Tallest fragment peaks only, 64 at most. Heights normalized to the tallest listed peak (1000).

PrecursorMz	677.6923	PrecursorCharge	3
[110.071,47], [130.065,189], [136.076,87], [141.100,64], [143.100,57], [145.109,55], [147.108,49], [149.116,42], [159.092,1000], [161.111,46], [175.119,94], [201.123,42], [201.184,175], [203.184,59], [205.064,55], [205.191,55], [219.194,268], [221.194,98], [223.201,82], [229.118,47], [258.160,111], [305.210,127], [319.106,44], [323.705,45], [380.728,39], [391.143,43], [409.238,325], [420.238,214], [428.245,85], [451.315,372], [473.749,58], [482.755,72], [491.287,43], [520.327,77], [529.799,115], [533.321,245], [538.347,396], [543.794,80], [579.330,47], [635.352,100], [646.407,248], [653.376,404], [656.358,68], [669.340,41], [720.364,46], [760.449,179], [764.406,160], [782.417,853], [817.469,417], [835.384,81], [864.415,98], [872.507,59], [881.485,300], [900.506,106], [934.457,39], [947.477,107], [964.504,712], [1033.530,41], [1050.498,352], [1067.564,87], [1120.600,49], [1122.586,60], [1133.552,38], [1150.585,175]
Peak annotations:
451.315 → y1 +K(+304.21)
538.347 → y2 +S
653.376 → y3 +D
782.417 → y4 +E
881.485 → y5 +V
1067.564 → y6 +W
420.238 → b1 +(+304.21)-D
533.321 → b2 +L
646.407 → b3 +L
760.449 → b4 +N
817.469 → b5 +G
964.504 → b6 +M(+15.99)
1150.585 → b7 +W
764.406 → y4-H2O
900.506 → b6-CH4SO
947.477 → b6-NH3
1133.552 → b7-NH3
1122.586 → a7
656.358 → precursor-CH4SO³⁺
201.123 → int VE-CO
205.064 → int GM(+15.99)
229.118 → int VE
319.106 → int NGM(+15.99)
391.143 → int GM(+15.99)W
159.092 → Imm-W
305.210 → whole tag
Call: (+304.21)-DLLNGM(+15.99)WVEDSK(+304.21), probability 0.99
Molecular formula: C75[13C]14H143N21[15N]2O28S
Precursor error: -2.6 ppm
Share of listed intensity explained: 65%
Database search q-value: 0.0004
Protein: Uncharacterized protein (PTTT1_LOCUS7803, A0A8J9S126)
Position in protein: 570-581
Species: Phaeodactylum tricornutum
Precursor neutral mass: 2030.055 Da
Residues the ladder does not order: none

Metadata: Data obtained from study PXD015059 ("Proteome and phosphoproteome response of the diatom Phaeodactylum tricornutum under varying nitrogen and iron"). Origin (species): Phaeodactylum tricornutum. Recorded for this sample: material: cells. Proteins were digested with trypsin. The mass spectrometer used for acquisition was LTQ Orbitrap Velos.